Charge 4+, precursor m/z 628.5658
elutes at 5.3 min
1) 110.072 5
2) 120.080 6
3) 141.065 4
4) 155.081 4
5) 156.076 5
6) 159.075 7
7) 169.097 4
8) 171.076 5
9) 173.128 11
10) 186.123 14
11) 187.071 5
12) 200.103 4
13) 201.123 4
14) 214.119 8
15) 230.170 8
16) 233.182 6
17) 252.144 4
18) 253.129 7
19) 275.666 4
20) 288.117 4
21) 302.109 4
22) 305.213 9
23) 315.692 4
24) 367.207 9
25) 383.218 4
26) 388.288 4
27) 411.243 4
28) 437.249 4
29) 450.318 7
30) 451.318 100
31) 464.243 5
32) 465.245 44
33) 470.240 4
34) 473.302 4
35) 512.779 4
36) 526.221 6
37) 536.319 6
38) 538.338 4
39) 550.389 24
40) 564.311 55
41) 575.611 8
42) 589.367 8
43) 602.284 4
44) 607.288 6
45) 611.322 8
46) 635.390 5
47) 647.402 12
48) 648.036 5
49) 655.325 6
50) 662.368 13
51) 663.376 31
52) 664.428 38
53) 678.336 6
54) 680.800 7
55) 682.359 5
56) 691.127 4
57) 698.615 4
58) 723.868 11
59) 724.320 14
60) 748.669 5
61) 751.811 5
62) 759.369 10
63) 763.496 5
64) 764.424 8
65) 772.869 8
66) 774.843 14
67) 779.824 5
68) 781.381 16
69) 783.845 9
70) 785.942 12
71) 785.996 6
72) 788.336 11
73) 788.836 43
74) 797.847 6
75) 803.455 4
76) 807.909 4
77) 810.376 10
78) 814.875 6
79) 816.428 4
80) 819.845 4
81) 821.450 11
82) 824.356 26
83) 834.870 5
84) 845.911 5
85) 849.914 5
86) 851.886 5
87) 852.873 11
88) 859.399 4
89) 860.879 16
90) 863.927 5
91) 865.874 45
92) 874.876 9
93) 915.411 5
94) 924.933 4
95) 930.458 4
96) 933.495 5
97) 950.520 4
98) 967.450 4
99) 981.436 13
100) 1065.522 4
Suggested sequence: (+304.21)-C(+57.02)VVTGEDGSESEATVNVK(+304.21) + a sodium ion in place of a proton (+21.982 Da) (site open)
How sure: 90%
Measured neutral mass: 2510.234 Da
Identified fragments:
288.12: TGE internal
305.21: intact tag
437.25: a1+
451.32: y1+
465.25: b1+
536.32: a2+
550.39: y2+
564.31: b2+
635.39: a3+
647.40: y3-NH3+
663.38: b3+
664.43: y3+
723.87: y11++
763.50: y4+
764.42: b4+
772.87: y12-NH3++
781.38: y12++
821.45: b5+
845.91: y13++
924.93: y15++
1065.52: b7+

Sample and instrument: The sample material stems from Homo sapiens. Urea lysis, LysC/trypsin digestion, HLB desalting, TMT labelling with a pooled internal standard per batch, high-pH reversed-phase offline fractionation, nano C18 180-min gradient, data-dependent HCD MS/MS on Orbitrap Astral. Sample details: run type: fraction series; material: spinal cord tissue; extract: high-pH reversed-phase peptide fraction; fraction: 54. Digest: trypsin. MS instrument: Orbitrap Astral | fragmentation: HCD.